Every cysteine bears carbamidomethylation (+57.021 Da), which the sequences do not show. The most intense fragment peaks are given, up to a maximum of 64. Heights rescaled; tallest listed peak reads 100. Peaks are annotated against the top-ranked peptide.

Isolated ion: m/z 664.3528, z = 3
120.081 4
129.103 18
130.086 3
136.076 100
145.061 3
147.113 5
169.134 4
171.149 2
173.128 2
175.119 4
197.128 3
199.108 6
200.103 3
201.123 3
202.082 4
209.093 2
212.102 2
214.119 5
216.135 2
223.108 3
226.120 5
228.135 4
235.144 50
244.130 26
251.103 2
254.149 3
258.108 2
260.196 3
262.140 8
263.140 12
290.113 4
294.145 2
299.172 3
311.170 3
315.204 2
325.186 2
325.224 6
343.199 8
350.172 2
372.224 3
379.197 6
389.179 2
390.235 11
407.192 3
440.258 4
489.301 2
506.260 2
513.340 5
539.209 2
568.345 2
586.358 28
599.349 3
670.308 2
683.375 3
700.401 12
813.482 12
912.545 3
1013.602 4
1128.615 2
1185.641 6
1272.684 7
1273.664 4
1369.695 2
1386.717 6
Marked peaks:
  147.113 y(1) +K
  262.140 y(2) +D
  390.235 y(3) +K
  489.301 y(4) +V
  586.358 y(5) +P
  700.401 y(6) +N
  813.482 y(7) +L
  912.545 y(8) +V
  1013.602 y(9) +T
  1128.615 y(10) +D
  1185.641 y(11) +G
  1272.684 y(12) +S
  1386.717 y(13) +N
  263.140 b(2) +VY
  350.172 b(3) +S
  407.192 b(4) +G
  506.260 b(5) +V
  129.103 y(1)-H2O
  130.086 y(1)-NH3
  244.130 y(2)-H2O
  372.224 y(3)-H2O
  568.345 y(5)-H2O
  683.375 y(6)-NH3
  1369.695 y(13)-NH3
  389.179 b(4)-H2O
  1273.664 b(13)-H2O
  235.144 a(2)
  379.197 a(4)
  145.061 int(SG)
  169.134 int(PV-CO)
  173.128 int(TV-CO)
  197.128 int(PV)
  201.123 int(TV)
  202.082 int(NS)
  212.102 int(NP)
  214.119 int(VN)
  223.108 int(YS-CO)
  228.135 int(LN)
  251.103 int(YS)
  311.170 int(NPV)
  325.186 int(LNP)
  325.224 int(PVK)
  343.199 int(VKD)
  136.076 Y immonium
Top candidate: VYSGVVNSGDTVLNPVKDK, 0.99
Modifications: none; Theoretical neutral mass: 1990.0371 Da; Precursor error: -0.3 ppm; Explained intensity: 86%; Bonds covered: 17 of 18; Protein: Elongation factor G (fusA, B4EYV7); Position in protein: 338-356; Precursor neutral mass: 1990.037 Da; Order taken from the database: V1-Y2

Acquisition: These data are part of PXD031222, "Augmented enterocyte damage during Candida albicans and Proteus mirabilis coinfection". The study covers Candida albicans and Proteus mirabilis HI4320. The sample: strain: HI4320; medium: KBM cell culture medium; treatment: none (unconditioned medium); time: 5 h. The peptides result from digestion with trypsin. Instrument used: Q Exactive HF.